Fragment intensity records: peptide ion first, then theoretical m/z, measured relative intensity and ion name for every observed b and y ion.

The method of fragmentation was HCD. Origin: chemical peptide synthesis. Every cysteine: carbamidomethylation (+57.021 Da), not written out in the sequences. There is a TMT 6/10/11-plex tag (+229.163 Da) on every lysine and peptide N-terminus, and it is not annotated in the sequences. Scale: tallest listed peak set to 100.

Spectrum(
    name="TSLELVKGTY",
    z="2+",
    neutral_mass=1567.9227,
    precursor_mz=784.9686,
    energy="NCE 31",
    Mz=np.array([1238.7194, 1151.6874, 1038.6033, 909.5607, 872.5291, 796.4766, 773.4606, 697.4082, 694.4317, 660.3766, 643.9078, 615.3971, 531.3340, 418.2499, 331.2179]),
    ab=np.array([37, 15, 29, 36, 54, 37, 65, 66, 77, 65, 42, 100, 23, 25, 32]),
    ion=["y9", "y8", "y7", "y6", "b6", "y5", "b5", "y4", "b9^2", "b4", "b8^2", "b7^2", "b3", "b2", "b1"]
)

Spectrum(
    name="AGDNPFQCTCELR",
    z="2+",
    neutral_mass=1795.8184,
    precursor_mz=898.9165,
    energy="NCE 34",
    Mz=np.array([1622.7140, 1509.6300, 1496.6257, 1439.6042, 1324.5773, 1220.5568, 1210.5343, 1119.5090, 1113.4816, 966.4131, 959.4784, 838.3546, 831.4199, 684.3514, 678.3239, 587.2986, 577.2762, 473.2557, 417.2456, 358.2288, 301.2073, 288.2030, 175.1190]),
    ab=np.array([2, 2, 3, 1, 21, 2, 16, 4, 3, 6, 11, 7, 13, 5, 6, 43, 4, 100, 3, 7, 19, 30, 25]),
    ion=["b12", "b11", "y12", "y11", "y10", "b9", "y9", "b8", "y8", "y7", "b7", "y6", "b6", "b5", "y5", "b4", "y4", "b3", "y3", "b2", "b1", "y2", "y1"]
)

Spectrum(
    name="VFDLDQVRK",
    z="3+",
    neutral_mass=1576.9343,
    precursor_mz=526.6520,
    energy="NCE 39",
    Mz=np.array([1249.7102, 947.5035, 819.4450, 704.4180, 625.3588, 601.8402, 591.3340, 551.8245, 494.3111, 476.3070, 437.7690, 380.2556, 376.2757, 329.2386, 316.2263, 266.6920]),
    ab=np.array([2, 6, 34, 12, 20, 4, 67, 5, 75, 9, 3, 100, 25, 21, 4, 2]),
    ion=["y8", "b6", "b5", "b4", "y8^2", "b8^2", "b3", "y7^2", "y6^2", "b2", "y5^2", "y4^2", "y1", "b1", "y3^2", "y2^2"]
)